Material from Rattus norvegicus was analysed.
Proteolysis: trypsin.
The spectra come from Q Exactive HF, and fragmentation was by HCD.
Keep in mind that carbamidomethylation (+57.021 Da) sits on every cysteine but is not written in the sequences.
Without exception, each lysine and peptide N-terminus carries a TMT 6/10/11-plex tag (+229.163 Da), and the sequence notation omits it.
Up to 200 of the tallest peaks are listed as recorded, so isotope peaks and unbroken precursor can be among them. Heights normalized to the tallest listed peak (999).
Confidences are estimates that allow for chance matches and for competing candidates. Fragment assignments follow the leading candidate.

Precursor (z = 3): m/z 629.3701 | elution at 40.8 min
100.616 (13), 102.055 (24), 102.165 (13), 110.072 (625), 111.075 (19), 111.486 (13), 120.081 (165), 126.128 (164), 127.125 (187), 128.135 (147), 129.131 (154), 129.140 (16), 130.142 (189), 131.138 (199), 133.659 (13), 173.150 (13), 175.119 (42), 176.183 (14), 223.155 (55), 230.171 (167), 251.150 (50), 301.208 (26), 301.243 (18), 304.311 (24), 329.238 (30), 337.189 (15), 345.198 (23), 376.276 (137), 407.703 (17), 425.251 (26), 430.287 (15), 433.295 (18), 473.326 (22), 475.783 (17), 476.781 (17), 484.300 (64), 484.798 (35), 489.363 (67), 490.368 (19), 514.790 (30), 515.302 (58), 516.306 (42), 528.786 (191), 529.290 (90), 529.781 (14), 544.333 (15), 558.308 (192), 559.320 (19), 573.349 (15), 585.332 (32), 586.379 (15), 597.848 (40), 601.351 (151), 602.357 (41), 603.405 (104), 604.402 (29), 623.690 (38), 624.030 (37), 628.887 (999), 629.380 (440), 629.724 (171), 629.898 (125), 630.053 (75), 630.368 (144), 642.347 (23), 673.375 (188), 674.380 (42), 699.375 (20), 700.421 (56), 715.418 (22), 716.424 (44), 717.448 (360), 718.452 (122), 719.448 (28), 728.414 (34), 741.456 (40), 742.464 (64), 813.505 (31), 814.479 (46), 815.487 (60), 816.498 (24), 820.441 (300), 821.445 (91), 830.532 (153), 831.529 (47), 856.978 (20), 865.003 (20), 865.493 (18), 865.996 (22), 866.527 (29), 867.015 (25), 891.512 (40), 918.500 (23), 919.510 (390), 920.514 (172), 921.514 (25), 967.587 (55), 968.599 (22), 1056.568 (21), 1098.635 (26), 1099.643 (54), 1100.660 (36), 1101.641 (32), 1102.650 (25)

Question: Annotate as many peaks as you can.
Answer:
ion	m/z
y1	376.276
y2	489.363
y3	603.405
y4	717.448
y5	830.532
y6	967.587
y6++	484.300
b1	329.238
b2	430.287
b3	544.333
b4	673.375
b5	820.441
b6	919.510
b7	1056.568
b7++	528.786
b8++	585.332
b9++	642.347
b10++	699.375
y3-NH3	586.379
y4-NH3	700.421
y5-NH3	813.505
y6-NH3++	475.783
a1	301.243
a6	891.512
precursor-NH3+++	623.690
int(HI-CO)	223.155
int(HI)	251.150
imm. E	102.055
imm. H	110.072
imm. F	120.081
tag ion	230.171
reporter	126.128
reporter	127.125
reporter	128.135
reporter	129.131
reporter	129.140
reporter	130.142
reporter	131.138
imm. H iso1	111.075
y6++ iso1	484.798
y2 iso1	490.368
b7++ iso1	529.290
precursor-NH3+++ iso1	624.030
b4 iso1	674.380
y4 iso1	718.452
b5 iso1	821.445
y5 iso1	831.529
b6 iso1	920.514
b6 iso2	921.514

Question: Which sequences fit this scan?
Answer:
  VTNEFVHINNLK - confident

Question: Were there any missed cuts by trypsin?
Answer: No.

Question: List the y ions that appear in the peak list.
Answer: y1, y2, y3, y4, y5 and y6.

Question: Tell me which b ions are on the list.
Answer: b1, b2, b3, b4, b5, b6, b7, b8, b9 and b10.

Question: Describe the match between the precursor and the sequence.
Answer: A theoretical m/z of 629.3682 puts the error at +3.0 ppm.